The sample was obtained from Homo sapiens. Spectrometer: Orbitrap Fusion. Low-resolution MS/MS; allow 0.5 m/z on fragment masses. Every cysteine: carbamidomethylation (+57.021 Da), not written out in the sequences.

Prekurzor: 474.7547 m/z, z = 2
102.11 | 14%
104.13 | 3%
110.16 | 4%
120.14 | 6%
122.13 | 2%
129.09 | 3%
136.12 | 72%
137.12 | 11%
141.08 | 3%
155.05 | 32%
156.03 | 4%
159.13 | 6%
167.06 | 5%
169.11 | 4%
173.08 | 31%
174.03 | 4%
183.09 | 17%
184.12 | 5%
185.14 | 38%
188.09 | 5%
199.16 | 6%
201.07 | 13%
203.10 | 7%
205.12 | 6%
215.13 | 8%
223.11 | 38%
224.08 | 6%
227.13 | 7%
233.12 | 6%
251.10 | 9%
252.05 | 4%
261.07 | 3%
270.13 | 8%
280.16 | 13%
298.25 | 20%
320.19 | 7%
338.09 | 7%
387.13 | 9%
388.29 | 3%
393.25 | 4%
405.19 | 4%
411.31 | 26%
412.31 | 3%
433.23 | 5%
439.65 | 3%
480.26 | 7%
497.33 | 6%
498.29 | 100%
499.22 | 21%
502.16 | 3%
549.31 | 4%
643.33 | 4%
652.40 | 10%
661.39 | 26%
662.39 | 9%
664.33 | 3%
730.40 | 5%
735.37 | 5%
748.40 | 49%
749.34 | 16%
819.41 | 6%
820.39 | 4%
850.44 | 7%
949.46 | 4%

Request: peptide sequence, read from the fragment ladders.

The uncharged mass of the precursor at m/z 474.7547 (2+) is 947.495 Da.

y-ion series, C-terminus onward, starting at 19.018 (water plus a proton):
y? 185.14: +166.12 = unidentified residues
y? 298.25: +113.11 = L/I
y? 411.31: +113.06 = L/I
y? 498.29: +86.98 = S
y? 661.39: +163.10 = Y
y? 748.40: +87.01 = S
y? 819.41: +71.01 = A
From: last y ion; to: whole peptide (MH+); difference: 129.09 = E

So far the sequence reads EASYSLL{166.12}, with masses in place of the unread parts. Leu and Ile weigh the same, so both are written L.

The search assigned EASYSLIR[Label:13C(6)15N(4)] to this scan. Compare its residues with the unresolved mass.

R[Label:13C(6)15N(4)] accounts for the 166.12 gap (calc. 166.109).
Whole peptide: calculated 947.495 Da, measured 947.495.

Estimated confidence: 0.99
Marked peaks: [(102.11, "a(1)"), (136.12, "immonium Y"), (167.06, "y(1)-H2O"), (173.08, "a(2)"), (183.09, "b(2)-H2O"), (185.14, "y(1)"), (201.07, "b(2)"), (270.13, "b(3)-H2O"), (280.16, "y(2)-H2O"), (298.25, "y(2)"), (393.25, "y(3)-H2O"), (411.31, "y(3)"), (412.31, "y(3) iso1"), (433.23, "b(4)-H2O"), (480.26, "y(4)-H2O"), (498.29, "y(4)"), (499.22, "y(4) iso1"), (643.33, "y(5)-H2O"), (661.39, "y(5)"), (662.39, "y(5) iso1"), (730.40, "y(6)-H2O"), (748.40, "y(6)"), (749.34, "y(6) iso1"), (819.41, "y(7)"), (820.39, "y(7) iso1")]